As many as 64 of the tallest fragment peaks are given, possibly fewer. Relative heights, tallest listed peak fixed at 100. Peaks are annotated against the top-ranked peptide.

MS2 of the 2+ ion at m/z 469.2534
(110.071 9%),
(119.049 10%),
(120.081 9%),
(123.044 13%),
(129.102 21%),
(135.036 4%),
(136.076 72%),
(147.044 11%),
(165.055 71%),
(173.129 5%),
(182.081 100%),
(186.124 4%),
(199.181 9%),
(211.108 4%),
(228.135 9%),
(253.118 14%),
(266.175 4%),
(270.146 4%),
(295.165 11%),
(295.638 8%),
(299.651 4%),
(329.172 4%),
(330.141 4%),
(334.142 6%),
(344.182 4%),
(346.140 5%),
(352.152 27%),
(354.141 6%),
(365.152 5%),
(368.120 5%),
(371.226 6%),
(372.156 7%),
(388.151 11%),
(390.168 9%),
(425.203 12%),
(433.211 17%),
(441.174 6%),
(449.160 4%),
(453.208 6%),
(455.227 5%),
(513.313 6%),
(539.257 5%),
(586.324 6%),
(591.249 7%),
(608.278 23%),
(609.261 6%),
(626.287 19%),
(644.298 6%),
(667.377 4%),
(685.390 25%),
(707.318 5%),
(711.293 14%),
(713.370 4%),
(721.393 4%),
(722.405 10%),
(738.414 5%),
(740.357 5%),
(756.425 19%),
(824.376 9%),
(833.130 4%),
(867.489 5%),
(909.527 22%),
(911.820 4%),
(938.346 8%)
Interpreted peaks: 182.081 (y1+), 253.118 (y2+), 425.203 (y4+), 186.124 (b2+), 685.390 (b7+), 756.425 (b8+), 667.377 (b7-H2O+), 738.414 (b8-H2O+), 136.076 (imm. Y)
Peptide candidates:
- GKVVEATAY (0.98)
Modified residues: none | Theoretical neutral mass: 936.4916 Da | Precursor error: +0.6 ppm | Explained intensity: 33% | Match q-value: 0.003 | Protein match: Mast/stem cell growth factor receptor Kit (KIT, P10721) | Organism: Homo sapiens | Order not shown by the fragments: G1-K2, V3-E5, A6-T7

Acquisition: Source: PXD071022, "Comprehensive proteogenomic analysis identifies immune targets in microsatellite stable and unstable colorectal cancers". Sample: Homo sapiens. Experimental condition: material: primary tumor tissue (colon); clinical group: colorectal adenocarcinoma; extract: HLA class I peptides (W6/32 immunoprecipitation). Digestion: none; peptides measured without protease treatment. Mass spectrometer: Orbitrap Ascend.